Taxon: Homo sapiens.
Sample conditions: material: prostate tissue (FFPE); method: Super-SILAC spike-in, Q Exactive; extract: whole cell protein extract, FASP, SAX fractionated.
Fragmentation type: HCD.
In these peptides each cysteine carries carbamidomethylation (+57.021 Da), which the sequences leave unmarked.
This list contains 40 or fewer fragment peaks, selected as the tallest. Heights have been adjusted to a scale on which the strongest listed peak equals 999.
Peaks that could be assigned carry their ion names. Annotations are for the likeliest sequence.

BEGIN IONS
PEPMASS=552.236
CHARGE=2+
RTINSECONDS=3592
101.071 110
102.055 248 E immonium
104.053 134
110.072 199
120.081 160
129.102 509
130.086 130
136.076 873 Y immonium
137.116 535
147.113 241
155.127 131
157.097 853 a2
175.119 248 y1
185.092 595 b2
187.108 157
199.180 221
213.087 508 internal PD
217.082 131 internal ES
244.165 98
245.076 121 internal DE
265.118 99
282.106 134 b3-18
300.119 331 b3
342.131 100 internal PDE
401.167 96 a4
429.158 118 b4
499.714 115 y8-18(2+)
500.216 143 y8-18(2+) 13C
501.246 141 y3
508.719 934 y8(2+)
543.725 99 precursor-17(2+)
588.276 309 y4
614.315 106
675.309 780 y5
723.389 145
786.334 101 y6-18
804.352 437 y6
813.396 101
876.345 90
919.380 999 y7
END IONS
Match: SPDESSYYR
Posterior probability: 99%
Alternatives: n/a
Matched intensity: 73%
Stretches of unproven order: none